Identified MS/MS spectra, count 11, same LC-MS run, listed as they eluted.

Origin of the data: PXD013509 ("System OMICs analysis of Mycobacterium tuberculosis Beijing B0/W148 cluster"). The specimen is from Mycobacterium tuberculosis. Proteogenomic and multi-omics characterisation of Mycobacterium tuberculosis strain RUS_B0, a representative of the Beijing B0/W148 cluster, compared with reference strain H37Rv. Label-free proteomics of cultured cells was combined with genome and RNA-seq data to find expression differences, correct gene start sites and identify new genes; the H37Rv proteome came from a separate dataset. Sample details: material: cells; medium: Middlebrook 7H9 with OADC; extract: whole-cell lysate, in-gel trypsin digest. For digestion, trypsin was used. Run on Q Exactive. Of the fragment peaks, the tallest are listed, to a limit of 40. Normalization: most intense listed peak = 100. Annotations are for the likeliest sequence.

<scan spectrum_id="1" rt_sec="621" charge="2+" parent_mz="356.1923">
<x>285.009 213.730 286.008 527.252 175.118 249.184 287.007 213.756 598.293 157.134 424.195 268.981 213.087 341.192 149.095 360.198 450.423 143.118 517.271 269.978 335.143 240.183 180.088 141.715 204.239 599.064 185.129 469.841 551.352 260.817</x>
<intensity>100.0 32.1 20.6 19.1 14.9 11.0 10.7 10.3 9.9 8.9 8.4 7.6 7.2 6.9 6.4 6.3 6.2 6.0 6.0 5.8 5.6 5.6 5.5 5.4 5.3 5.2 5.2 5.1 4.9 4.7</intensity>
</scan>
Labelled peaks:
341.19  y3 +GHK
527.25  y5 +AD
598.29  y6 +A
185.13  b2 +LA
157.13  a2
Peptide: LAADGHK
Match probability: 0.90
Elemental formula: C30H50N10O10; Error: -1.5 ppm; Residues whose order the peaks leave open: A3-D4, G5-K7

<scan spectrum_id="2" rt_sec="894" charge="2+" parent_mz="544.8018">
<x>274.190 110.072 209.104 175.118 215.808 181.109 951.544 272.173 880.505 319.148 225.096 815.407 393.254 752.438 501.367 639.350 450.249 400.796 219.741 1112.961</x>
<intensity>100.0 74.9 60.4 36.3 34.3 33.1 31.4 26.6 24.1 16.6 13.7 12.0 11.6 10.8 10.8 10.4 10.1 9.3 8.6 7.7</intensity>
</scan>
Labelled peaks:
175.12  y1 +R
274.19  y2 +V
639.35  y5 +IHD
752.44  y6 +L
880.51  y7 +Q
951.54  y8 +A
209.10  b2 +HA
450.25  b4 +QL
815.41  b7 +IHD
319.15  b3-H2O
181.11  a2
110.07  immonium H
Peptide: HAQLIHDVR
Match probability: 0.99
Elemental formula: C47H77N17O13; Error: +0.3 ppm; Residues whose order the peaks leave open: I5-D7

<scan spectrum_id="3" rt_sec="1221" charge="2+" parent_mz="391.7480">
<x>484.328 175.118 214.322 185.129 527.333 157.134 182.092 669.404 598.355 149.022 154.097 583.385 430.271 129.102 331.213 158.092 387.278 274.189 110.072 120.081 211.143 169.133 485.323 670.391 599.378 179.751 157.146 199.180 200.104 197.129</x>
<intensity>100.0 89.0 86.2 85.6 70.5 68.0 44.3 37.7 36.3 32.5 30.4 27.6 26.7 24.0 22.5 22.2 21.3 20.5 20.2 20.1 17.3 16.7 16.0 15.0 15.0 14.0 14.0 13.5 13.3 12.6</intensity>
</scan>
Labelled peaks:
175.12  y1 +R
274.19  y2 +V
331.21  y3 +G
430.27  y4 +V
527.33  y5 +P
598.36  y6 +A
669.40  y7 +A
185.13  b2 +LA
158.09  y1-NH3
157.13  a2
169.13  int PV-CO
197.13  int PV
Peptide: LAAPVGVR
Match probability: 0.99
Elemental formula: C35H63N11O9; Error: +0.5 ppm; Residues whose order the peaks leave open: none

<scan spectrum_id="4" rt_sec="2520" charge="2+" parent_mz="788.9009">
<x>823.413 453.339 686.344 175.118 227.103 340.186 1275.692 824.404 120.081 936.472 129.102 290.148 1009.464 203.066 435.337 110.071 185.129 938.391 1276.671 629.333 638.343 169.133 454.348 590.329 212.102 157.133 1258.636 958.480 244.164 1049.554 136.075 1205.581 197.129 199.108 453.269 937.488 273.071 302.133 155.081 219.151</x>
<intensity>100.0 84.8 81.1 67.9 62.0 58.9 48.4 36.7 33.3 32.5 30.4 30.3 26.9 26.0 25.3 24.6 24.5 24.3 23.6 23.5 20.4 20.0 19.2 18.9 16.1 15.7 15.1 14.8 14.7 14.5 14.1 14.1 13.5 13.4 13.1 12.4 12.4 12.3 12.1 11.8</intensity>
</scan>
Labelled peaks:
175.12  y1 +R
290.15  y2 +D
629.33  y5 +PLE
686.34  y6 +G
823.41  y7 +H
936.47  y8 +I
1049.55  y9 +L
1275.69  y11 +PE
638.34  y11^2+
203.07  b2 +SD
302.13  b3 +V
1258.64  y11-NH3
155.08  int GP
169.13  int VP-CO
197.13  int VP
199.11  int PE-CO
227.10  int PE
340.19  int PEL
453.27  int PELI
590.33  int PELIH
110.07  immonium H
Peptide: SDVPELIHGPLEDR
Match probability: 0.99
Elemental formula: C68H109N19O24; Error: -1.3 ppm; Residues whose order the peaks leave open: S1-D2, P4-E5, P10-E12

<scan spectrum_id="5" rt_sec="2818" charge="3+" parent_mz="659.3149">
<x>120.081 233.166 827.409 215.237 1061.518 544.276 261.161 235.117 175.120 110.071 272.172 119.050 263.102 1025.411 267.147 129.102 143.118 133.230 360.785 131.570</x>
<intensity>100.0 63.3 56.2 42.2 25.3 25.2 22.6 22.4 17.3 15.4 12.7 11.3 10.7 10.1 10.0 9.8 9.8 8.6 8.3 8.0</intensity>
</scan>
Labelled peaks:
175.12  y1 +R
827.41  y8
1061.52  y10 +PH
261.16  b2 +IF
233.17  a2
263.10  int FD
110.07  immonium H
120.08  immonium F
Peptide: IFFDSGFTPHPGEPGSQR
Match probability: 0.90
Elemental formula: C90H126N24O27; Error: +0.2 ppm; Residues whose order the peaks leave open: I1-F2, F3-T8, P9-H10, P11-Q17

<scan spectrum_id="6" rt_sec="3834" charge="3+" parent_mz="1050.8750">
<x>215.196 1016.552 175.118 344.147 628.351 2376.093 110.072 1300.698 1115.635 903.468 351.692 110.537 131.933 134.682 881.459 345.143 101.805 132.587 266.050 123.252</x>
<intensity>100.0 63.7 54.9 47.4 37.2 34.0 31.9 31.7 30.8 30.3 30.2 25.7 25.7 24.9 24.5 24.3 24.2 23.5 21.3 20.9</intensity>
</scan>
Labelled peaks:
175.12  y1 +R
628.35  y5
903.47  y7 +FQ
1016.55  y8 +I
1115.64  y9 +V
1300.70  y11 +AN
345.14  b4
110.07  immonium H
Peptide: AGSEVLELGIHGESDDKLANVIFQPIQDR
Match probability: 0.90
Elemental formula: C137H220N38O47; Error: +1.2 ppm; Residues whose order the peaks leave open: A1-E4, V5-L18, A19-N20, F23-Q24, P25-D28

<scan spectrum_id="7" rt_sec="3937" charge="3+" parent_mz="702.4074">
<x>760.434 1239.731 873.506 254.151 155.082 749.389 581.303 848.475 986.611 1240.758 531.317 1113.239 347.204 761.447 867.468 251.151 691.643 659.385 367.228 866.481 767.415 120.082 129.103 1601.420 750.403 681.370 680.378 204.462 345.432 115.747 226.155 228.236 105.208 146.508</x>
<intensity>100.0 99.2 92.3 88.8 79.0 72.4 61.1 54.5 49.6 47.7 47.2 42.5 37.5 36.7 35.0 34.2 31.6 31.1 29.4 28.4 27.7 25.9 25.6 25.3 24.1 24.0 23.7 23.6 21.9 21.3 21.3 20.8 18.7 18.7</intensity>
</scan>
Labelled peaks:
347.20  y3 +ATR
531.32  y5 +IA
659.39  y6 +Q
760.43  y7 +T
873.51  y8 +L
986.61  y9 +L
1239.73  y12 +PGV
251.15  b2 +HL
581.30  b6
680.38  b7 +V
767.42  b8 +S
866.48  b9 +V
749.39  b8-H2O
848.48  b9-H2O
155.08  int PG
254.15  int VPG
Peptide: HLTSAAVSVPGVLLTQIAATR
Match probability: 0.99
Elemental formula: C93H161N27O28; Error: -0.0 ppm; Residues whose order the peaks leave open: H1-L2, T3-A6, P10-V12, I17-A18, A19-R21

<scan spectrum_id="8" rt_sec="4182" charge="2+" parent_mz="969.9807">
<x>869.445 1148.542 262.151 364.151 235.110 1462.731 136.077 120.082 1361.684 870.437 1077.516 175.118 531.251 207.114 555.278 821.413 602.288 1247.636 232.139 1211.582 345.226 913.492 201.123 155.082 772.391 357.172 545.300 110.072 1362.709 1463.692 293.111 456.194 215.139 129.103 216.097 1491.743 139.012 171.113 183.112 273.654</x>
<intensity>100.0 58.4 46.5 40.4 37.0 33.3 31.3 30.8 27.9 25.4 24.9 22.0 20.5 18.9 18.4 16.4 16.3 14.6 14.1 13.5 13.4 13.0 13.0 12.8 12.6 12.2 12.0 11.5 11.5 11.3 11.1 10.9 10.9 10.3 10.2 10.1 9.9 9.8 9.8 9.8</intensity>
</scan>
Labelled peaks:
175.12  y1 +R
232.14  y2 +G
345.23  y3 +I
545.30  y5 +AE
821.41  y7 +FE
1077.52  y9 +QQ
1247.64  y11 +VA
1361.68  y12 +N
1462.73  y13 +T
235.11  b2 +YA
364.15  b3 +E
207.11  a2
171.11  int VA
215.14  int IT
216.10  int TN
120.08  immonium F
136.08  immonium Y
Peptide: YAEITNVAQQFEAEIGR
Match probability: 0.99
Elemental formula: C85H131N23O29; Error: -0.8 ppm; Residues whose order the peaks leave open: Y1-A2, V7-A8, F11-E12, A13-E14

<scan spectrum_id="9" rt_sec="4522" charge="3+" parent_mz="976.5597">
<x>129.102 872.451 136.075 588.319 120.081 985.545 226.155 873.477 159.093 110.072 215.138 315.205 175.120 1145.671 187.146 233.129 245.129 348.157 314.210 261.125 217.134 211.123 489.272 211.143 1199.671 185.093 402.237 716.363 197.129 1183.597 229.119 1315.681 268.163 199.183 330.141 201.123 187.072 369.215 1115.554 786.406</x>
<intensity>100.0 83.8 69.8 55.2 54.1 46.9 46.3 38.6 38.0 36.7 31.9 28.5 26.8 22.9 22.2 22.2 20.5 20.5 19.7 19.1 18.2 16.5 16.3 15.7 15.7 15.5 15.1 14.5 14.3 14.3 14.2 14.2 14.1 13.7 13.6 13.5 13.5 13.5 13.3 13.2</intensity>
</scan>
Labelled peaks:
175.12  y1 +R
588.32  y6
716.36  y7 +Q
872.45  y9 +GV
985.55  y10 +L
1199.67  y12 +TL
215.14  b2 +TL
314.21  b3 +V
1145.67  b11
197.13  b2-H2O
187.15  a2
110.07  immonium H
Peptide: TLVILSNHGPINLATLATLLGVQPSATGR
Match probability: 0.90
Elemental formula: C130H223N37O39; Error: -1.1 ppm; Residues whose order the peaks leave open: T1-L2, I4-I11, N12-A17, T18-L19, G21-V22, P24-G28

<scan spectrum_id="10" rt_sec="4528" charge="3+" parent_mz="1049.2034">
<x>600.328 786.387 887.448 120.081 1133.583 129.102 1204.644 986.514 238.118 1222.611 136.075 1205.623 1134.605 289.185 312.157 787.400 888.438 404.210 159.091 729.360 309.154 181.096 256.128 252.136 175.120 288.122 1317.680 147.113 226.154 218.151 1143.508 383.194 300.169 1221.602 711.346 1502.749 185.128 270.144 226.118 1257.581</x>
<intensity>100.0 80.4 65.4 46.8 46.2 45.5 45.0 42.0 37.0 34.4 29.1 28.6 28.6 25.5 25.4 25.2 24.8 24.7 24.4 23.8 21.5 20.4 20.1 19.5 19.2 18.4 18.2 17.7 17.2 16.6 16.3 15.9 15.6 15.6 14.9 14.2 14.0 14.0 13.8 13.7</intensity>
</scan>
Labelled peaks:
147.11  y1 +K
218.15  y2 +A
289.19  y3 +A
404.21  y4 +D
600.33  y6 +PV
786.39  y8 +GE
887.45  y9 +T
986.51  y10 +V
1133.58  y11 +F
1204.64  y12 +A
1317.68  y13 +I
1143.51  b12
1502.75  b15 +LFV
129.10  y1-H2O
185.13  int AI
238.12  int GPT-H2O
252.14  int PTA-H2O
256.13  int GPT
270.14  int PTA
312.16  int PVD
383.19  int GEPV
120.08  immonium F
Peptide: AASEAGIEGLDELFVGPTAIAFVTGEPVDAAK
Match probability: 0.90
Elemental formula: C141H221N33O48; Error: +0.5 ppm; Residues whose order the peaks leave open: A1-E12, L13-V15, G16-A19, G25-E26, P27-V28

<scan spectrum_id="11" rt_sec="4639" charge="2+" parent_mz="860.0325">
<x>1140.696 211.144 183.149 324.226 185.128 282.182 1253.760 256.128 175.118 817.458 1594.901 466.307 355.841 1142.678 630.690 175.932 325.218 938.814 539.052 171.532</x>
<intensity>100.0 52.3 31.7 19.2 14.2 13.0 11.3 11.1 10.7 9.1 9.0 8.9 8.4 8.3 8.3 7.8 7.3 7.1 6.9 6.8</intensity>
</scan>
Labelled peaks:
175.12  y1 +R
817.46  y6
1140.70  y9 +PLI
1253.76  y10 +L
185.13  b2 +LA
466.31  b5 +APL
183.15  int PL-CO
211.14  int PL
282.18  int APL
324.23  int PLL
Peptide: LAAPLLPLITEIIWR
Match probability: 0.90
Elemental formula: C84H139N19O19; Error: +0.6 ppm; Residues whose order the peaks leave open: L1-A2, A3-L5, P7-I9, T10-W14